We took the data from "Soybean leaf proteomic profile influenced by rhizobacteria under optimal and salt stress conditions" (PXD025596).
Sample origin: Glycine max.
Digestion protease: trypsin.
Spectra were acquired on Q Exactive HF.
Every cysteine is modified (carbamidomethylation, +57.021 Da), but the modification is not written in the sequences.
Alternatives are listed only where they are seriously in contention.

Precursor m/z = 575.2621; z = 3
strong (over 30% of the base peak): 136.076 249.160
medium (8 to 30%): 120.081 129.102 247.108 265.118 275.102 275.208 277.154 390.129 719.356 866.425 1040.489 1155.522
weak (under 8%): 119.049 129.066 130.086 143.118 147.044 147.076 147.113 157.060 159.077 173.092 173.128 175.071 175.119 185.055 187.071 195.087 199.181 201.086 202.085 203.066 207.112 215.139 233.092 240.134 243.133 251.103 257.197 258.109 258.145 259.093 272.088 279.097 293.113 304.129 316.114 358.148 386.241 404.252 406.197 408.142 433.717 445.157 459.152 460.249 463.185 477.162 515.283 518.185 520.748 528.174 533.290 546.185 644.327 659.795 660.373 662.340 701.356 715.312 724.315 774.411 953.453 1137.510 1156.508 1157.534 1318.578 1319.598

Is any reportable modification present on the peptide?
Negative.

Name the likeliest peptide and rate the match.
YIEYDSSFGEEEKK
Probability: 99%
Runners-up: none found

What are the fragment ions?
120.081 immonium F; 129.102 y1-H2O; 130.086 y1-NH3; 136.076 immonium Y; 147.076 SS-CO internal; 147.113 y1; 157.060 SS-H2O internal; 159.077 GE-CO internal; 175.071 SS internal; 185.055 DS-H2O internal; 187.071 GE internal; 203.066 DS internal; 215.139 IE-CO internal; 243.133 IE internal; 249.160 a2; 251.103 YD-CO internal; 257.197 y2-H2O; 258.145 y4-H2O^2; 259.093 EE internal; 265.118 EY-CO internal; 275.102 EY-H2O internal; 275.208 y2; 277.154 b2; 279.097 YD internal; 293.113 EY internal; 316.114 GEE internal; 386.241 y3-H2O; 390.129 EYD-H2O internal; 404.252 y3; 406.197 b3; 408.142 EYD internal; 433.717 y7^2; 445.157 GEEE internal; 463.185 FGEE internal; 515.283 y4-H2O; 520.748 y9^2; 533.290 y4; 644.327 y5-H2O; 659.795 y11^2; 662.340 y5; 715.312 y12-H2O^2; 719.356 y6; 724.315 y12^2; 866.425 y7; 953.453 y8; 1040.489 y9; 1137.510 y10-H2O; 1155.522 y10; 1318.578 y11

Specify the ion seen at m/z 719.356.
The ion at m/z 719.356 is y6, corresponding to the last 6 residues (GEEEKK), charge 1+.

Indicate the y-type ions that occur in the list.
y1, y2, y3, y4, y5, y6, y7, y8, y9, y10, y11 and y12.

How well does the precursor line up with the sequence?
Using the theoretical m/z of 575.2614, one obtains an error of +1.2 ppm.

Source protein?
peptidylprolyl isomerase (LOC100812632, I1KZ20), residues 420 to 433 (other genes whose proteins hold it: 1).